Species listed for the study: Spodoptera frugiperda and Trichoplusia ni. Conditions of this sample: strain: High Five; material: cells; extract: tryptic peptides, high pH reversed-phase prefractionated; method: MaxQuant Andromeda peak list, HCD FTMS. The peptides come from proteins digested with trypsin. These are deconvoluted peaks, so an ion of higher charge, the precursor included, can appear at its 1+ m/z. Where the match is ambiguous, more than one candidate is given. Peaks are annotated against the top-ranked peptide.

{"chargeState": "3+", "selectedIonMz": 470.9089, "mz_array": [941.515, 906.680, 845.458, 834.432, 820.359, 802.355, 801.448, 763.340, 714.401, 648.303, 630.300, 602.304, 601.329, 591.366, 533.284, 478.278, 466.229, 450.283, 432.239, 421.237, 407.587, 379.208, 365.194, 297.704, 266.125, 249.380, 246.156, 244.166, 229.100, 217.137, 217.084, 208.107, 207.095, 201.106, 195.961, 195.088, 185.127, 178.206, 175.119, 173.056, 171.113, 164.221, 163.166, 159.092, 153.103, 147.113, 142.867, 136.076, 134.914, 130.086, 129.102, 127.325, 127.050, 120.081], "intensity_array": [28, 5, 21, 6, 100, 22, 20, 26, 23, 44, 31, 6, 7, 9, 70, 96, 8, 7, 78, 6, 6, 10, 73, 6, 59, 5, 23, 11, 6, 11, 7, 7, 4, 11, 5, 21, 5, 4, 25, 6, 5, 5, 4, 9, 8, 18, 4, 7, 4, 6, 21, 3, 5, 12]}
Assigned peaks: [(175.119, "y1"), (246.156, "y2"), (432.239, "y3"), (533.284, "y4"), (763.340, "y6"), (820.359, "y7"), (195.088, "b2"), (266.125, "b3"), (365.194, "b4"), (478.278, "b5"), (591.366, "b6"), (208.107, "y3-NH3 2+"), (630.300, "y5-H2O"), (802.355, "y7-H2O"), (450.283, "a5"), (171.113, "int. AV"), (173.056, "int. GD"), (217.084, "int. DT"), (159.092, "immonium W")]
Assignment: GHAVLLGDDTWAR
Reliability: 0.99
Also possible: n/a
Mods: none; Calculated monoisotopic mass: 1409.7052 Da; Error: -0.2 ppm; Intensity explained: 65%; Backbone bonds with an ion: 10 of 12; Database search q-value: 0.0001; Protein: GPI ethanolamine phosphate transferase 3 isoform X1 (LOC113504008, A0A7E5WP80); Position in protein: 185-197; Order not shown by the fragments: G1-H2